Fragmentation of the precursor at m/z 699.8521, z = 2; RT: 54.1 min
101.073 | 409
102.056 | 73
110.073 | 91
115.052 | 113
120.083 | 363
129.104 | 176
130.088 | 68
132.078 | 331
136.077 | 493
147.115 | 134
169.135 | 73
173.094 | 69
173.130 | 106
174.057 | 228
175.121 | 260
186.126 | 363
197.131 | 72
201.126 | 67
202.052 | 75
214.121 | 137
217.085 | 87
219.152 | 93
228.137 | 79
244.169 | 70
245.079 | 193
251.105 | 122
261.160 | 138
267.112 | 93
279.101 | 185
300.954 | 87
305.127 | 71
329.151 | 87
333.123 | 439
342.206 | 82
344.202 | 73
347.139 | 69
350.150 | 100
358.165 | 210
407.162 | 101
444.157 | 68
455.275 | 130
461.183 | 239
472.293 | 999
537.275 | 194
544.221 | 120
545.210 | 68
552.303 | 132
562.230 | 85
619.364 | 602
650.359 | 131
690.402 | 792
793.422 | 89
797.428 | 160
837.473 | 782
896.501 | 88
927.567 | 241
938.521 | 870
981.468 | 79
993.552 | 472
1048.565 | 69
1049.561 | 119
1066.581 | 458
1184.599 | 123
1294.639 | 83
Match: NW[Dioxidation]QTFAFPTVR [highly likely, 90%]
Modified residues: dioxidation on W2
Elemental formula: C65H91N17O18
Explained intensity: 53%
Cleavages seen: 7 of 10
Measured neutral mass: 1397.690 Da
Residues the ladder does not order: N1-W2, P8-V10
Assigned peaks:
y4 472.29
y8 938.52
y6 690.40
y7 837.47
y5 619.36
y9 1066.58
b2 333.12
imm Q 101.07
imm F 120.08
y1 175.12
b3 461.18
b4-H2O 544.22
y9-NH3 1049.56
int TV-CO 173.13
b4 562.23
a2 305.13
int W[Dioxidation]Q 347.14
y9-H2O 1048.57
b4-NH3 545.21
b3-NH3 444.16
int TV 201.13

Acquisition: Enzymatic digestion was performed using trypsin. MS2 spectra: HCD, acquired on Q Exactive HF-X.